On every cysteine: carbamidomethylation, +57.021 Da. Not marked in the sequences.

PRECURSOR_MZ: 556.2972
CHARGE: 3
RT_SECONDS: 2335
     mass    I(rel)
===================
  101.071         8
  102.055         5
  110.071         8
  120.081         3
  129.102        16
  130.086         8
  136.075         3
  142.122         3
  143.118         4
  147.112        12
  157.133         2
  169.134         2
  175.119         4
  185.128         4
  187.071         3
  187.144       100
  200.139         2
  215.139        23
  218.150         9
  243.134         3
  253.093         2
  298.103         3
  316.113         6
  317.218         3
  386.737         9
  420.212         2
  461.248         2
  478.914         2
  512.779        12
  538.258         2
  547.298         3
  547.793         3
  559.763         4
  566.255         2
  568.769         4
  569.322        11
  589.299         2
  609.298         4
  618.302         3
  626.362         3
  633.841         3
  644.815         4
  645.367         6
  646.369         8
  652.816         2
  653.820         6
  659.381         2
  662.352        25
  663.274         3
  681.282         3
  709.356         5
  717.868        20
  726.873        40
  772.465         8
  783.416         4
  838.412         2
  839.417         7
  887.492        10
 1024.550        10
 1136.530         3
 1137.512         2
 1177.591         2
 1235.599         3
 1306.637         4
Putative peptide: TLEGELHDLRGQ[Deamidated]VAK
Assignment confidence: probable
Mods: deamidation on Q12
Chemical formula: C71H119N21O25
Calculated mass: 1665.8686 Da
Mass error: +0.7 ppm
Share of listed intensity explained: 74%
Bond coverage: 12 of 14
Source protein: Prelamin-A/C (LMNA, P02545)
Taxon: Homo sapiens
Observed mass: 1665.870 Da
Order not fixed by the main ion series: R10-Q12
Labelled peaks: 147.112: y(1)+, 218.150: y(2)+, 317.218: y(3)+, 659.381: y(6)+, 772.465: y(7)+, 386.737: y(7)++, 887.492: y(8)+, 1024.550: y(9)+, 512.779: y(9)++, 569.322: y(10)++, 633.841: y(11)++, 662.352: y(12)++, 726.873: y(13)++, 783.416: y(14)++, 215.139: b(2)+, 129.102: y(1)-H2O+, 130.086: y(1)-NH3+, 200.139: y(2)-H2O+, 717.868: y(13)-H2O++, 187.144: a(2)+, 187.071: internal EG, 243.134: internal LE, 253.093: internal HD, 298.103: internal EGE-H2O, 316.113: internal EGE, 102.055: E immonium, 110.071: H immonium

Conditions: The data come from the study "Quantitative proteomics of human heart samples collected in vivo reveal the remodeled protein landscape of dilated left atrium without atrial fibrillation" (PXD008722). The sample material stems from Homo sapiens. Experimental condition: material: right atrium biopsy; clinical group: mitral valve regurgitation; fraction: 12. Digestion: trypsin. Note that the data were acquired on Q Exactive with HCD fragmentation.